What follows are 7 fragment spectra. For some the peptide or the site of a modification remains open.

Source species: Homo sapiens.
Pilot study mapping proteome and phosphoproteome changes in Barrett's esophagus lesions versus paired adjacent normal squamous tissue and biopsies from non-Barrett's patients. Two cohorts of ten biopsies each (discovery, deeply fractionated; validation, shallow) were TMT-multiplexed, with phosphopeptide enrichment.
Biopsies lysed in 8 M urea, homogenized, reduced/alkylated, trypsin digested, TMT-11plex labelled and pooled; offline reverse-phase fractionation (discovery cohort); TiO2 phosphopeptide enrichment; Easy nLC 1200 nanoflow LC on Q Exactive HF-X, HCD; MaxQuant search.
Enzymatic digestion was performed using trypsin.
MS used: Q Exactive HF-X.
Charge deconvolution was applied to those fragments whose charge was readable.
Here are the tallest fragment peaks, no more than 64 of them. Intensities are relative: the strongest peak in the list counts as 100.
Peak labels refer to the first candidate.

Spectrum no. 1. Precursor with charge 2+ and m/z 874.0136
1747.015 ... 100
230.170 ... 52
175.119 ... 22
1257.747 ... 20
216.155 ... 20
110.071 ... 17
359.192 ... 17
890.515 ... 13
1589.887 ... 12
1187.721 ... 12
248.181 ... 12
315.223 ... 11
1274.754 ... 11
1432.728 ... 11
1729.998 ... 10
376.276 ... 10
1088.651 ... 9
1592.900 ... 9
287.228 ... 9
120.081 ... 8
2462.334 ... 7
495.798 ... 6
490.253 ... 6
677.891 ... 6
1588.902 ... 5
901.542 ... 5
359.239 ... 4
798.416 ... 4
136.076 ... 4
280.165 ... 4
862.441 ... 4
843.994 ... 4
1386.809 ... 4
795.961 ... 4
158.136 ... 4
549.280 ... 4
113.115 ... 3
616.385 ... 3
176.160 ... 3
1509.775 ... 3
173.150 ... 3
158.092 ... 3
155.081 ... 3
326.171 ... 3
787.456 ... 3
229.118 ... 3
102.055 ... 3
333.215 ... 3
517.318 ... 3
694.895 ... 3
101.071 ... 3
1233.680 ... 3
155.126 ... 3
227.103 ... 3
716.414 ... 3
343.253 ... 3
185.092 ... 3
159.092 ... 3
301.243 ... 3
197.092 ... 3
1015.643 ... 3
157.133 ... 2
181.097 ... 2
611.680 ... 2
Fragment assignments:
1747.015	precursor+
230.170	tag ion
175.119	y1+
490.253	b2+
359.239	y3+
1386.809	y10+
158.092	y1-NH3+
102.055	immonium E
333.215	a1+
694.895	b8++
1015.643	y7+
Suggested sequence: [TMT6plex]-MELEGK[TMT6plex]LEALR
Est. probability: 0.90
Error: +0.6 ppm
Order not fixed by the main ion series: L3-E4, G5-E8, A9-L10

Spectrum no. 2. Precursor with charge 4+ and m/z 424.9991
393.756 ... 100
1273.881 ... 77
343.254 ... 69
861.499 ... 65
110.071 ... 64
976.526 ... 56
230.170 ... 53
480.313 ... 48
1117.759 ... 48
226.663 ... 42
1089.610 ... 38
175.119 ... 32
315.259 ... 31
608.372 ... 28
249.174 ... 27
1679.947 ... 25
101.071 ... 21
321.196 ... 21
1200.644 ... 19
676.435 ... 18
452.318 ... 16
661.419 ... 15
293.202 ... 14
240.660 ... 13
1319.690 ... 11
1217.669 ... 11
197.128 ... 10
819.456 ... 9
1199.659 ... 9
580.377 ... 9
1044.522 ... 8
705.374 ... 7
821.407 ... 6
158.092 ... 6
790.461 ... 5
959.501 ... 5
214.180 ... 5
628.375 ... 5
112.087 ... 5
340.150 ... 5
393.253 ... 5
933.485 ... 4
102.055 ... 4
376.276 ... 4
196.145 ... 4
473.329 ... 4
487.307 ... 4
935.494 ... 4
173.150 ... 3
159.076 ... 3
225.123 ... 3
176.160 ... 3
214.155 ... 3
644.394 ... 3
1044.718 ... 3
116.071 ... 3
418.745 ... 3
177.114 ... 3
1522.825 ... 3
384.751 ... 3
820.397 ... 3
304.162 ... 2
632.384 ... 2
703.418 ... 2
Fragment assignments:
343.254	b1+
861.499	y5+
110.071	immonium H
976.526	y6+
230.170	tag ion
480.313	b2+
1089.610	y7+
175.119	y1+
315.259	a1+
608.372	b3+
101.071	immonium Q
1200.644	y8-NH3+
452.318	a2+
661.419	y3+
240.660	b2++
1217.669	y8+
819.456	b5-NH3+
1199.659	y8-H2O+
580.377	a3+
158.092	y1-NH3+
790.461	y4+
959.501	y6-NH3+
112.087	immonium R-NH3
102.055	immonium E
487.307	internal-EK[TMT6plex]
644.394	y3-NH3+
418.745	b5++
304.162	y2+
Suggested sequence: [TMT6plex]-LHQLDAEK[TMT6plex]ER
Est. probability: 0.99
Error: -0.0 ppm
Order not fixed by the main ion series: none

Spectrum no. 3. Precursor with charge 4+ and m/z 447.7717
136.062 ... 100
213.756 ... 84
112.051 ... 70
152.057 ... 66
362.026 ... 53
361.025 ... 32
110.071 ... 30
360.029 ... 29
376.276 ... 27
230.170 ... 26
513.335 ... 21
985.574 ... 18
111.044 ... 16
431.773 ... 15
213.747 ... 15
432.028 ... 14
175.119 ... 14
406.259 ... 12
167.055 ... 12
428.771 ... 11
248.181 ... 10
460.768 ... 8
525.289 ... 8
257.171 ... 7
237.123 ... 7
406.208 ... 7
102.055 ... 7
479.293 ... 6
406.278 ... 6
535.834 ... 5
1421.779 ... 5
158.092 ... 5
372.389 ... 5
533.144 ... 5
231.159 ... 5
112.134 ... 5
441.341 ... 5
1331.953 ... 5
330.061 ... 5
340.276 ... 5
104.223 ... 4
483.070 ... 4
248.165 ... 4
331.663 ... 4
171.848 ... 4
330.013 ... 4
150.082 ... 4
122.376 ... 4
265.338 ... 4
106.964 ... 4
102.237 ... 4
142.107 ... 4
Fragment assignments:
110.071	immonium H
376.276	y1+
230.170	tag ion
513.335	y2+
985.574	b5-CH4SO+
431.773	precursor-CH4SO++++
432.028	precursor-CH4SO++++ iso1
460.768	b4++
525.289	b5++
257.171	y2++
102.055	immonium E
Suggested sequence: [TMT6plex]-GEM[Oxidation]K[TMT6plex]ELLHK[TMT6plex]
Est. probability: 0.90
Error: -0.4 ppm
Order not fixed by the main ion series: G1-K4

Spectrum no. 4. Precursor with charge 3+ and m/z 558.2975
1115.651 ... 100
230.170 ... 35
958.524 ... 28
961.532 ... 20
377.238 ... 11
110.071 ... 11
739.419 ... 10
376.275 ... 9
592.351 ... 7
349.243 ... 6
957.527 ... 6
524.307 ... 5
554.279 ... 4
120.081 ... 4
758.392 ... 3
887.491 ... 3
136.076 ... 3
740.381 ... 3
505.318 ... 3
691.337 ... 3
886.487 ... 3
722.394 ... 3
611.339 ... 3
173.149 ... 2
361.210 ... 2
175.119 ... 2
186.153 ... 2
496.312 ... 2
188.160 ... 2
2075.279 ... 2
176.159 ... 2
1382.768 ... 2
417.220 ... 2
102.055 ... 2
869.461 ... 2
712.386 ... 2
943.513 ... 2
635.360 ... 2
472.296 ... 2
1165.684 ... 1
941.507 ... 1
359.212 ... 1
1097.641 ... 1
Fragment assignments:
230.170	tag ion
110.071	immonium H
554.279	y4+
120.081	immonium F
136.076	immonium Y
691.337	y5+
722.394	b4+
175.119	y1+
417.220	y3+
102.055	immonium E
869.461	b5+
635.360	b3+
472.296	b2+
359.212	b1+
Suggested sequence: [TMT6plex]-ELYSFLHHQNR
Est. probability: 0.90
Error: +1.3 ppm
Order not fixed by the main ion series: Q9-N10

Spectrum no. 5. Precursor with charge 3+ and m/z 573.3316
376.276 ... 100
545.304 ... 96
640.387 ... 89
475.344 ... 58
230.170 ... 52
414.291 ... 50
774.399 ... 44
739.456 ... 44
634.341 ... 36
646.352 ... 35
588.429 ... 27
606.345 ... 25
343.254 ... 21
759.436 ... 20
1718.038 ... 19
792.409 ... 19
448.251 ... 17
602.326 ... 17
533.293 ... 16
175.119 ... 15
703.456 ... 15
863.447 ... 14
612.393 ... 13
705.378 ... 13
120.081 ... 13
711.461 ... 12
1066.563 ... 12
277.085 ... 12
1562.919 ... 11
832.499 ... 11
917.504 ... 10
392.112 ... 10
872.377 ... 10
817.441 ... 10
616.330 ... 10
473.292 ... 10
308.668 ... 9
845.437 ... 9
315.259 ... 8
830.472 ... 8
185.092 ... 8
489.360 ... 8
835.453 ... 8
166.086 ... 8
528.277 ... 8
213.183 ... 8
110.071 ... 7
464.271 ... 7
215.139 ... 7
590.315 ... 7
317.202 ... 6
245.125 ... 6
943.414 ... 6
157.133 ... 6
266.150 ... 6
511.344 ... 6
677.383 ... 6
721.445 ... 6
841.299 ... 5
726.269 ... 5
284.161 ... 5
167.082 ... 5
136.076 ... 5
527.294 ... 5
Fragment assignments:
376.276	y1+
640.387	b4+
475.344	y2+
230.170	tag ion
414.291	b2+
739.456	b5+
588.429	y3+
343.254	b1+
703.456	y4+
612.393	a4+
711.461	a5+
1066.563	b8-CH4SO+
832.499	y5+
392.112	internal-M[Oxidation]ED
315.259	a1+
511.344	b3+
721.445	b5-H2O+
Suggested sequence: [TMT6plex]-LAPEVM[Oxidation]EDLVK[TMT6plex]
Est. probability: 0.99
Error: -0.5 ppm
Order not fixed by the main ion series: none

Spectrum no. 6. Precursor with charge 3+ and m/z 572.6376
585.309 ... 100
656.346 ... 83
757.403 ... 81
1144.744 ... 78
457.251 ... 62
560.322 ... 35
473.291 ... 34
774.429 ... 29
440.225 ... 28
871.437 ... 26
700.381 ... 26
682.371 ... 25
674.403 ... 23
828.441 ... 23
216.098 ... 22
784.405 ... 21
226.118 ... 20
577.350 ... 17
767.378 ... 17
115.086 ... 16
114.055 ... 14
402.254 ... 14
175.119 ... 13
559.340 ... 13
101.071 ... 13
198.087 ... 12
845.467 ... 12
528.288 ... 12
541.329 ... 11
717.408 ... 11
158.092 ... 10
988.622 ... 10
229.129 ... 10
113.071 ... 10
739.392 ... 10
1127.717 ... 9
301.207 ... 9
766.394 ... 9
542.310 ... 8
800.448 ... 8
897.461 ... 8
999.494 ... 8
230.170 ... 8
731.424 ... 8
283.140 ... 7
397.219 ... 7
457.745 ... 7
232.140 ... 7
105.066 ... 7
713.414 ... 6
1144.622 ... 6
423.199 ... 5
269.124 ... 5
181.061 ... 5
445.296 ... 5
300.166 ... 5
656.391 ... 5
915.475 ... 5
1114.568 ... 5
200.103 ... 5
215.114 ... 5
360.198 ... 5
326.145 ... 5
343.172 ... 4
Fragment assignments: none made
Suggested sequence: not identified

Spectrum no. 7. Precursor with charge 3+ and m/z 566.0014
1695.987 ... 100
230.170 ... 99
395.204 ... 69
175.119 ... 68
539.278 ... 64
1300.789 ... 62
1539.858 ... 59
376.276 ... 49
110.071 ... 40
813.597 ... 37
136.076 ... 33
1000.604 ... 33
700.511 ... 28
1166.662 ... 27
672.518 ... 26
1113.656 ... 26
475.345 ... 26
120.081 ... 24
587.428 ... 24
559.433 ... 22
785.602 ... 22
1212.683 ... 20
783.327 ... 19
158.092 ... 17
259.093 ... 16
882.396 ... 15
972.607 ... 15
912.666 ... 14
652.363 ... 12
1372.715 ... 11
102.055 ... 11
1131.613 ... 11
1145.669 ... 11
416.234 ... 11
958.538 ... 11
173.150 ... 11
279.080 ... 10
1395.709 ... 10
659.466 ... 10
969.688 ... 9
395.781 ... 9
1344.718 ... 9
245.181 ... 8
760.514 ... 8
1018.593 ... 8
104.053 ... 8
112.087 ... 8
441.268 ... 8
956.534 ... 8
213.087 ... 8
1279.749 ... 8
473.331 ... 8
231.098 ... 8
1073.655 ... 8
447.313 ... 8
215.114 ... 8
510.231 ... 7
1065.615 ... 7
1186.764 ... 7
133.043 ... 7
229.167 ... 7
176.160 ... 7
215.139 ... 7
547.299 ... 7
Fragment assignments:
230.170	tag ion
395.204	y3+
175.119	y1+
1300.789	b8+
813.597	b3+
136.076	immonium Y
700.511	b2+
672.518	a2+
587.428	b1+
559.433	a1+
785.602	a3+
783.327	y7+
158.092	y1-NH3+
882.396	y8+
912.666	b4+
102.055	immonium E
969.688	b5+
112.087	immonium R-NH3
215.114	y2-NH3+
510.231	y4+
Suggested sequence: [TMT6plex]-K[TMT6plex]LLVGSEDYGR picked at isotope +1
Est. probability: 0.90
Order not fixed by the main ion series: S6-E7, Y9-G10